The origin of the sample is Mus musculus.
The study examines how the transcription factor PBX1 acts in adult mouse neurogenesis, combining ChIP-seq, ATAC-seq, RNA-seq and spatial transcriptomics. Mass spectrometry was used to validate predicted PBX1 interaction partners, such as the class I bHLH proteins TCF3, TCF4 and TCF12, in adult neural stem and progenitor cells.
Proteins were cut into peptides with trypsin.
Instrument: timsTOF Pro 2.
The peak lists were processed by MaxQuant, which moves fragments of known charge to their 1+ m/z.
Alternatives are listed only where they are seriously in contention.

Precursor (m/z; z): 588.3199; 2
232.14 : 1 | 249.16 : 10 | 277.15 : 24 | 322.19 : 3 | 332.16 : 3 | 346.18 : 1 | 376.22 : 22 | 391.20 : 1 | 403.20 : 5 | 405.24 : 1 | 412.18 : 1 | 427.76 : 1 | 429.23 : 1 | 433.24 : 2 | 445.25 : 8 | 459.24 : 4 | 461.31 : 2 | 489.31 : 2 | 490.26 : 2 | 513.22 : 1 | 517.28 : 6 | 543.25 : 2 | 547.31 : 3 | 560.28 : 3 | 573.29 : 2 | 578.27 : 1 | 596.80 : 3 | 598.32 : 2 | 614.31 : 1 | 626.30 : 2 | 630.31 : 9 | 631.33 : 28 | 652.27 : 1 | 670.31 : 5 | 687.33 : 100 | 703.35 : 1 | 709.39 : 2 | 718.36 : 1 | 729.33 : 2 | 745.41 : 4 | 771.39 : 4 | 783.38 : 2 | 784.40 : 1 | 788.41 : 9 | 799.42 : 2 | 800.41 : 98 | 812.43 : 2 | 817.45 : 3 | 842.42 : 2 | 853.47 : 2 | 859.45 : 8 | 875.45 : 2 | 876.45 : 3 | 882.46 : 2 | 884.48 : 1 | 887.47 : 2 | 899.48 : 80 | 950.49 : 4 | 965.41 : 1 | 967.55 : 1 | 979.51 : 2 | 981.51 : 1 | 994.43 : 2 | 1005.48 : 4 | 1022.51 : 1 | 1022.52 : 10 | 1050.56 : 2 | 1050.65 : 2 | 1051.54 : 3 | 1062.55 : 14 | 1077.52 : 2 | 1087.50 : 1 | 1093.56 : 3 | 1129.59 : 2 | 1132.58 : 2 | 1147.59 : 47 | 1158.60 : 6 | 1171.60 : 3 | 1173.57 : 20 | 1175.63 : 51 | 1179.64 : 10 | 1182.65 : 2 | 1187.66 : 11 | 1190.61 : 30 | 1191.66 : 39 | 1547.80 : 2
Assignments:
* 249.16 = a2
* 277.15 = b2
* 322.19 = y2
* 376.22 = b3
* 459.24 = y3
* 461.31 = a4
* 489.31 = b4
* 573.29 = y4
* 630.31 = y5
* 670.31 = y6-17
* 687.33 = y6
* 783.38 = y7-17
* 800.41 = y7
* 882.46 = y8-17
* 899.48 = y8
* 1062.55 = y9
* 1175.63 = precursor
Interpretation: LYVIGGNHFR, almost certain
PTMs: none
Chemical formula: C55H82N16O13
Theoretical neutral mass: 1174.6247 Da
Mass error: +0.4 ppm
Intensity explained: 55%
Bond coverage: 8 of 9
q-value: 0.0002
Order taken from the database: F9-R10